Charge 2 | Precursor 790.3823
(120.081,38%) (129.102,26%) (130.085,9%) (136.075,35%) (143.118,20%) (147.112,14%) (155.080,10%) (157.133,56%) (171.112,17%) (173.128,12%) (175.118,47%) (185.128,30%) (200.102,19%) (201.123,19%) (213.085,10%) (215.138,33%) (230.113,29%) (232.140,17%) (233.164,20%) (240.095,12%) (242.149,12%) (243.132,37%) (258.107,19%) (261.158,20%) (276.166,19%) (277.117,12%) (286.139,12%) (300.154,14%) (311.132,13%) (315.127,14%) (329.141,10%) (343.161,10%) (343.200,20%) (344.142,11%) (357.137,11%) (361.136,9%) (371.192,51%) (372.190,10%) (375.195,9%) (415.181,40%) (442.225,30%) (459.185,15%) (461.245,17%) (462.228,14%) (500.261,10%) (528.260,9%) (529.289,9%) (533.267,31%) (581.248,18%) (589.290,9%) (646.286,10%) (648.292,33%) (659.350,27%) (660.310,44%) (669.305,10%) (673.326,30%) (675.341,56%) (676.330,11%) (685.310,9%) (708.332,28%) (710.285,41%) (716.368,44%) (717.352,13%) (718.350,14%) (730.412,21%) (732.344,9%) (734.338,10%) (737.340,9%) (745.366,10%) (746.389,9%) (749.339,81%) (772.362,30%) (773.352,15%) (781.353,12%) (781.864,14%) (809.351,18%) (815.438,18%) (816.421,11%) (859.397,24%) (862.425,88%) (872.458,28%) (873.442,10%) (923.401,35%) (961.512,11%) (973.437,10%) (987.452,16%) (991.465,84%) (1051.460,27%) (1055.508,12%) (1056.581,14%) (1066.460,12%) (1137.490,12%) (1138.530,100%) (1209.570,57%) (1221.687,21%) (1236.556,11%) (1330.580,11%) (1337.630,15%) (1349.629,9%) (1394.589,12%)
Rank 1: LEQAFELTDASAER
Match confidence: 99%
Molecular formula: C67H106N18O26
Monoisotopic mass: 1578.7526 Da
Error: -1.6 ppm
Cleavages seen: 11 of 13
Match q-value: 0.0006
Residues the ladder does not order: L1-E2, A12-E13
Peak annotations: y10 = 1138.530 | y8 = 862.425 | y9 = 991.465 | y7 = 749.339 | y11 = 1209.570 | b3 = 371.192 | y1 = 175.118 | y12-H2O++ = 660.310 | imm F = 120.081 | b2 = 243.132 | y6 = 648.292 | a2 = 215.138 | y5 = 533.267 | b4 = 442.225 | int ASA = 230.113 | a3 = 343.200 | y12 = 1337.630 | parent-NH3++ = 781.864 | y4 = 462.228 | int EQA-H2O = 311.132 | int EQA = 329.141 | y3 = 375.195 | b5 = 589.290

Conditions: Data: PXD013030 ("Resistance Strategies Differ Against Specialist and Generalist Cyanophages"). Experimental condition: organism: Synechococcus; treatment: cyanophage infection. Enzymatic digestion was performed using trypsin. Fragmentation by HCD; spectra measured on Q Exactive.